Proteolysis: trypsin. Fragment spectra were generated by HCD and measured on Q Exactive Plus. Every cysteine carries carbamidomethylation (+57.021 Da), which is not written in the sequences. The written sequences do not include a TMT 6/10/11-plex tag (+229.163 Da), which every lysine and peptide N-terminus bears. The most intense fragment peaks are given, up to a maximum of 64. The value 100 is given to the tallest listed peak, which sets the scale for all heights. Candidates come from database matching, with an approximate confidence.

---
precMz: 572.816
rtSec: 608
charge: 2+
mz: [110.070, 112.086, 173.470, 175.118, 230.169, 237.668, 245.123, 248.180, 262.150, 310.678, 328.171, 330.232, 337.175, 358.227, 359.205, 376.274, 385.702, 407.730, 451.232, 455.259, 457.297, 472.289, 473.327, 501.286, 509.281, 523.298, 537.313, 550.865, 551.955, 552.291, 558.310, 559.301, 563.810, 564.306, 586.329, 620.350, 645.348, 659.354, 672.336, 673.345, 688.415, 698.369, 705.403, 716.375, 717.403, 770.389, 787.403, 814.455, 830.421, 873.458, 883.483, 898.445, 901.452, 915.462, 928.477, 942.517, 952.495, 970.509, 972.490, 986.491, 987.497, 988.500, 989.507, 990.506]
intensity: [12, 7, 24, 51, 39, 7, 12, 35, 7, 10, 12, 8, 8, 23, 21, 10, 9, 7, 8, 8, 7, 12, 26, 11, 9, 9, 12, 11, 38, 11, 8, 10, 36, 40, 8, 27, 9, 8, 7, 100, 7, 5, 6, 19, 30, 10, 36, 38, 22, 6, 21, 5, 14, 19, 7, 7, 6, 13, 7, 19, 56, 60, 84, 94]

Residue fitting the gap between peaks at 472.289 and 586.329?
Measured gap 114.040 versus residue mass 114.043: a match to asparagine (N).

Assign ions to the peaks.
175.118: y1 +R
262.150: y2 +S
472.289: y4 +PL
586.329: y5 +N
787.403: y7 +NS
358.227: b1 +Q
559.301: b3 +NS
673.345: b4 +N
770.389: b5 +P
883.483: b6 +L
970.509: b7 +S
245.123: y2-NH3
455.259: y4-NH3
952.495: b7-H2O
330.232: a1
645.348: a4
942.517: a7
563.810: precursor-H2O++
564.306: precursor-NH3++
112.086: R-NH3 immonium
230.169: intact tag

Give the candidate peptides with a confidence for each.
QNSNPLSR
ID confidence: 98%
Other contenders: none found
Likely also present: EAAASGNAPPPGPPPR (3+, m/z 572.30): b3 501.286, y5 523.298, y6 620.350, b5 659.354, b6 716.375, y7 717.403, y8 814.455, b7 830.421, b8 901.452